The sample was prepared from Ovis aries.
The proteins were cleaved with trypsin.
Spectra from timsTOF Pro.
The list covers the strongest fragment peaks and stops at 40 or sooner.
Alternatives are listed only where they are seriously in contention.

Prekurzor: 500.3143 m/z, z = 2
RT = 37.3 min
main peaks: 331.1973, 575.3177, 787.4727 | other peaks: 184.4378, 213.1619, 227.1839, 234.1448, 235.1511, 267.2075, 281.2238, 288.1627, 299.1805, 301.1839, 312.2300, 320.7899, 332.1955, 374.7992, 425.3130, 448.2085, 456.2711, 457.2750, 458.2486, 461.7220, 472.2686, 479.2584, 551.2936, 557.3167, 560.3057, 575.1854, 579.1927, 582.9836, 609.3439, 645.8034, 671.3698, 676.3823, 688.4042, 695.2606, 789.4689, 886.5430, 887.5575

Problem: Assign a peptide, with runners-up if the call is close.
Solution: LVVLPFPSK [99%]

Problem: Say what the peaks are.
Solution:
| m/z | ion |
|---|---|
| 213.1619 | b2 |
| 234.1448 | y2 |
| 288.1627 | y5(2+) |
| 312.2300 | b3 |
| 331.1973 | y3 |
| 425.3130 | b4 |
| 557.3167 | y5-H2O |
| 575.3177 | y5 |
| 671.3698 | y6-NH3 |
| 688.4042 | y6 |
| 787.4727 | y7 |
| 886.5430 | y8 |

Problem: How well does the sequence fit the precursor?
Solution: That is an error of -2.4 ppm, since the calculated m/z is 500.3155.

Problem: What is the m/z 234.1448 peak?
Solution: m/z 234.1448 is due to y2, that is, the last 2 residues (SK), charge 1+.

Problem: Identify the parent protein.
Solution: Cystatin fetuin-B-type domain-containing protein (JEQ12_001512, A0A6P3E512), residues 358 to 366.